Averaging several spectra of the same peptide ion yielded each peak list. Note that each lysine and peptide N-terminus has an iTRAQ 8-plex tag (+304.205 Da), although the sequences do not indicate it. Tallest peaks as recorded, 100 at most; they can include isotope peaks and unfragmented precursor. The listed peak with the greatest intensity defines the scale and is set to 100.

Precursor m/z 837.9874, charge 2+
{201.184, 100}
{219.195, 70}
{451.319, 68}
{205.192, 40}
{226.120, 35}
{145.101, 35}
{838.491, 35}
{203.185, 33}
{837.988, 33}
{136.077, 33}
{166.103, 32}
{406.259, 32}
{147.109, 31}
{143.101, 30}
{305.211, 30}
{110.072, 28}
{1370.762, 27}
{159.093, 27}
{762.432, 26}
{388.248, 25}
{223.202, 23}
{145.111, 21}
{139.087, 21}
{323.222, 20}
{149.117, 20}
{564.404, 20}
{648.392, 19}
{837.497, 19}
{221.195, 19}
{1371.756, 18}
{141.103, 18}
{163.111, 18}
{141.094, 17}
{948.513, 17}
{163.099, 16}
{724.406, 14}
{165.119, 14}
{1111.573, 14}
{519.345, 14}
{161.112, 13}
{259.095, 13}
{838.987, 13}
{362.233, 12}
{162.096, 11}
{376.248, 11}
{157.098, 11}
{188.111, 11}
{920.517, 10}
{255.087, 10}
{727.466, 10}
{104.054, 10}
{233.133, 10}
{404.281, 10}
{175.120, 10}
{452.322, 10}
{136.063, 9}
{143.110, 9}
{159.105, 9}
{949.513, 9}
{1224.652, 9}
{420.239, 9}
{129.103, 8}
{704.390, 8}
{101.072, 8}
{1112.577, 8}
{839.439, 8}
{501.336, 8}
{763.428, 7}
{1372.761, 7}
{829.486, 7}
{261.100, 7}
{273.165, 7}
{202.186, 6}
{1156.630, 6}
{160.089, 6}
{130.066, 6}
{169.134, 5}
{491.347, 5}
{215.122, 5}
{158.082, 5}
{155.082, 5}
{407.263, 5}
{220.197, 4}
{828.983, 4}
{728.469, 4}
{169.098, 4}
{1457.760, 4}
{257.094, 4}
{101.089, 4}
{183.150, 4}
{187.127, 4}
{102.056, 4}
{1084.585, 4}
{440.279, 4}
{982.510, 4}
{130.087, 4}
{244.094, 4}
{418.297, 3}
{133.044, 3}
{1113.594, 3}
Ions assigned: y1 +K at 451.319, y2 +L at 564.404, y3 +Y at 727.466, y6 +ENW at 1156.630, b1 +T at 406.259, b2 +I at 519.345, b3 +E at 648.392, b4 +N at 762.432, b5 +W at 948.513, b6 +Y at 1111.573, b7 +L at 1224.652, b2-18 at 501.336, a2 at 491.347, a5 at 920.517, parent-18^2 at 828.983, parent^2 at 837.988, imm. E at 102.056, imm. Y at 136.077, imm. W at 159.093, tag ion at 305.211, b1 M+1 at 407.263, y1 M+1 at 452.322, y3 M+1 at 728.469, b4 M+1 at 763.428, parent-18^2 M+1 at 829.486, parent^2 M+1 at 838.491, parent^2 M+2 at 838.987, b5 M+1 at 949.513, b6 M+1 at 1112.577, b6 M+2 at 1113.594
What it could be:
- TIENWYLK | 99%
Modifications: only the fixed ones; Formula: C65[13C]14H123N17[15N]2O20; Monoisotopic mass: 1673.9602 Da; Intensity explained: 32%; Protein: NH(3)-dependent NAD(+) synthetase (nadE, P18843); Protein positions: 250-257; Species: Escherichia coli; Residues the ladder does not order: none

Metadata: Material from Escherichia coli was analysed. How were the ions fragmented? By HCD.